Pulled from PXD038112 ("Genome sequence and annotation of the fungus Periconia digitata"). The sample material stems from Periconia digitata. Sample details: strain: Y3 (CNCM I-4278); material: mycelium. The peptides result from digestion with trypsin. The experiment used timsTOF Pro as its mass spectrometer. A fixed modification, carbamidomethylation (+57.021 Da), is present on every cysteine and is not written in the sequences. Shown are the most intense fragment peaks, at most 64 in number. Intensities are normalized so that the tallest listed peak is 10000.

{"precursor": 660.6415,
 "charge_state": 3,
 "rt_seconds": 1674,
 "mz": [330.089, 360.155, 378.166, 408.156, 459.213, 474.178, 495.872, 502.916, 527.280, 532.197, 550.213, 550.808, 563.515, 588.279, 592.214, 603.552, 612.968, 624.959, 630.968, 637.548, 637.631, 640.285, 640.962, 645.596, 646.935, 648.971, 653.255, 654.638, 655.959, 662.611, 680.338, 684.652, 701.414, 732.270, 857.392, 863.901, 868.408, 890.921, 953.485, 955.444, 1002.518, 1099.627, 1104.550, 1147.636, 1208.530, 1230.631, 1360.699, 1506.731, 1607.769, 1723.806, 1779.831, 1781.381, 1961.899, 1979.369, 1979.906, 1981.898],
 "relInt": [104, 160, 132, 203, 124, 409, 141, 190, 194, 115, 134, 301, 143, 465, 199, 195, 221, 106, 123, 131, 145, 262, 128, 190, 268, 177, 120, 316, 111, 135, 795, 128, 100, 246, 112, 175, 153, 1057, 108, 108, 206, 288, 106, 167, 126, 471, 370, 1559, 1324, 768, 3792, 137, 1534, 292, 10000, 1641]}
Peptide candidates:
1. AEGDTFEMPDSVKPTLDK, good
Elemental formula: C85H134N20O32S | Matched intensity: 62% | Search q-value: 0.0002 | Protein: 1-phosphatidylinositol 4-kinase (PDIGIT_LOCUS15067, A0A9W4UW87) | Location: 1528-1545 | Order not fixed by the main ion series: A1-E2, G3-D4, M8-V12, K13-K18
Fragment annotation:
701.414,y6
1230.631,y11
680.338,y12²⁺ +E
1506.731,y13 +F
1607.769,y14 +T
1779.831,y16 +GD
474.178,b5
732.270,b7-H2O
654.638,precursor-H2O³⁺
1979.906,precursor
408.156,internal FEM
527.280,internal PDSVK